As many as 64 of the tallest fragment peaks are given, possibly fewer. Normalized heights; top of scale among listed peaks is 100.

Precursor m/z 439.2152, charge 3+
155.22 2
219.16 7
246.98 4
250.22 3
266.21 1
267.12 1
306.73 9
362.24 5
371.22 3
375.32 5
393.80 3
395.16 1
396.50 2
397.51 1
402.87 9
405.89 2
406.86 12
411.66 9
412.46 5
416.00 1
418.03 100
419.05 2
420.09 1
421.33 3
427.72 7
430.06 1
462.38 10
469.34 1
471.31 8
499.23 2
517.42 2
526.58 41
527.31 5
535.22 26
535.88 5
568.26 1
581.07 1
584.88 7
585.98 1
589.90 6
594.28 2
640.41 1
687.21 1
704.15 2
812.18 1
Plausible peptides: {"M[Oxidation]VQEAELHSQK": "99%"}
Modifications: oxidation on M1
Chemical formula: C54H90N16O20S
Calculated mass: 1314.6238 Da
Mass error: -0.0 ppm
Share of listed intensity explained: 31%
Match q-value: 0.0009
Protein: DnaK-type molecular chaperone (Os02g0774300, A0A0P0VQ36)
Protein positions: 560-570
Taxon: Oryza sativa
Neutral mass: 1314.624 Da
Order taken from the database: S9-K11
Identified fragments:
535.22: y9++
406.86: y7++
462.38: y8-H2O++
306.73: y5++
471.31: y8++
219.16: a2
584.88: y10++
375.32: b3
362.24: y3
246.98: b2
371.22: y6++
250.22: y4++
499.23: y4

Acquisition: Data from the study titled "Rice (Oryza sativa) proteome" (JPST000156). This sample is of Oryza sativa origin. The sample: material: undifferentiated cultured cells; extract: tryptic digest; fraction: SCX fraction 2. Digestion protease: trypsin. Acquired on LTQ Orbitrap. Low-resolution MS/MS; allow 0.5 m/z on fragment masses.